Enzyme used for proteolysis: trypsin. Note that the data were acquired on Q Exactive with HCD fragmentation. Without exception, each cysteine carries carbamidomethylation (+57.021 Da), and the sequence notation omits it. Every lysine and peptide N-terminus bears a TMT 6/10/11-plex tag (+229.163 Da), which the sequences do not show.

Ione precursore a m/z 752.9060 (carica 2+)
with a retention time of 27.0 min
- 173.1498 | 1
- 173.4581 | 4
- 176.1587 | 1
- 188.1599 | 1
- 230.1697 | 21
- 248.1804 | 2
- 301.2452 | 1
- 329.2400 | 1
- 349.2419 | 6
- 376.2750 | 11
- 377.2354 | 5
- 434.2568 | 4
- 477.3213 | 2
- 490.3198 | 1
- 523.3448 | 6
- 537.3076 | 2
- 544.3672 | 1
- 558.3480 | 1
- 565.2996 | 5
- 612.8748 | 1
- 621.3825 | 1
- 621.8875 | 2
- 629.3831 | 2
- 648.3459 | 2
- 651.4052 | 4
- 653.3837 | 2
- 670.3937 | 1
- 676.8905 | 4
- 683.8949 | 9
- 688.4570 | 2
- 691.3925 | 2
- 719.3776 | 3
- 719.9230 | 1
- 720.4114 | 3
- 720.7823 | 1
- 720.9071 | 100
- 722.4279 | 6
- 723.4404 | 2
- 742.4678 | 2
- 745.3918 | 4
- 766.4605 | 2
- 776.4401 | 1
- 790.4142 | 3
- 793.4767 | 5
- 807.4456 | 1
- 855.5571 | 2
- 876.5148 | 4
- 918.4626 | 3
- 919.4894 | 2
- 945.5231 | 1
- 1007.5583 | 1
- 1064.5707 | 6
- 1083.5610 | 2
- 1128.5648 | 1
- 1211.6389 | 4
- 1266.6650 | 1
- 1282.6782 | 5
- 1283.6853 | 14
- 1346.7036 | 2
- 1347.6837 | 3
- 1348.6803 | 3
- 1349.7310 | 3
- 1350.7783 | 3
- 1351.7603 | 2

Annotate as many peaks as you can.
376.2750 y1, 523.3448 y2, 651.4052 y3, 722.4279 y4, 793.4767 y5, 1128.5648 y8, 377.2354 b1, 434.2568 b2, 565.2996 b3, 776.4401 y5-NH3, 876.5148 y6-CH4SO, 1007.5583 y7-CH4SO, 1064.5707 y8-CH4SO, 719.3776 b5-CH4SO, 790.4142 b6-CH4SO, 918.4626 b7-CH4SO, 349.2419 a1, 537.3076 a3, 720.9071 p-CH4SO 2+, 230.1697 cleaved tag

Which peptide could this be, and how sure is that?
FGMM[Oxidation]AAQFK
P(correct): 0.98

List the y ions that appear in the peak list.
y1, y2, y3, y4, y5 and y8.

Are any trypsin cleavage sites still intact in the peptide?
None present.

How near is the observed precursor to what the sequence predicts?
Calc. m/z 752.9065, error -0.6 ppm.